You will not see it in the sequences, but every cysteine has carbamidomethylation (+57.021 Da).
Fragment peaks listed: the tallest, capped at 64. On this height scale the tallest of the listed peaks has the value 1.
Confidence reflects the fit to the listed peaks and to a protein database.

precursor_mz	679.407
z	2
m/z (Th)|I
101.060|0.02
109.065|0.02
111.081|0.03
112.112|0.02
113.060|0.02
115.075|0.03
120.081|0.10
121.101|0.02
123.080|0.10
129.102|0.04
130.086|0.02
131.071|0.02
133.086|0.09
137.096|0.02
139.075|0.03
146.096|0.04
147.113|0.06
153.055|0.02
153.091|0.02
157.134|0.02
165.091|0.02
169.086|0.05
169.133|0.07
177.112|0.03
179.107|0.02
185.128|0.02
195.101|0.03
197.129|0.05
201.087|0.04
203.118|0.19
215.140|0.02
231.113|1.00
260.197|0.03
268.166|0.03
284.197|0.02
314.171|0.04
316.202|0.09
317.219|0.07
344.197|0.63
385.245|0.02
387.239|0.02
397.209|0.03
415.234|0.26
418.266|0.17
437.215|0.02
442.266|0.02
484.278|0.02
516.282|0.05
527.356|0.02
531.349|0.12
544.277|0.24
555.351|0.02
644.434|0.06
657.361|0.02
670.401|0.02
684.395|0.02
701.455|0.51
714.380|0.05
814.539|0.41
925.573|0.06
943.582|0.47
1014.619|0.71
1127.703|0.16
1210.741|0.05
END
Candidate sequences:
1) [Delta:H(2)C(2)]-FGLAELGIITGLK | 0.75
Measured neutral mass: 1356.799 Da
Fragment annotation:
| m/z | ion |
|---|---|
| 120.081 | Imm-F |
| 129.102 | y1-18 |
| 130.086 | y1-17 |
| 146.096 | a1 |
| 147.113 | y1 |
| 157.134 | LA-28 internal |
| 185.128 | LA internal |
| 197.129 | IT-18 internal |
| 201.087 | AE internal |
| 203.118 | a2 |
| 215.140 | IT internal |
| 231.113 | b2 |
| 260.197 | y2 |
| 284.197 | LGI internal |
| 314.171 | LAE internal |
| 316.202 | a3 |
| 317.219 | y3 |
| 344.197 | b3 |
| 385.245 | GIIT internal |
| 387.239 | a4 |
| 415.234 | b4 |
| 418.266 | y4 |
| 516.282 | a5 |
| 531.349 | y5 |
| 544.277 | b5 |
| 555.351 | y11-18^2 |
| 644.434 | y6 |
| 657.361 | b6 |
| 670.401 | prec-18^2 |
| 701.455 | y7 |
| 714.380 | b7 |
| 814.539 | y8 |
| 925.573 | y9-18 |
| 943.582 | y9 |
| 1014.619 | y10 |
| 1127.703 | y11 |

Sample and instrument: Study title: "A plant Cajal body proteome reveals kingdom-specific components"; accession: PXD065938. The specimen is from Nicotiana benthamiana. Conditions of this sample: material: leaf nuclear fractions and isolated Cajal bodies; extract: fluorescence-activated sorted nuclei and particles, crosslink reversed; method: label-free, Orbitrap Exploris 480, top20 HCD; pooled peak list. Peptides were generated by digestion with trypsin. The software merged each recognised isotope cluster into one peak at charge 1.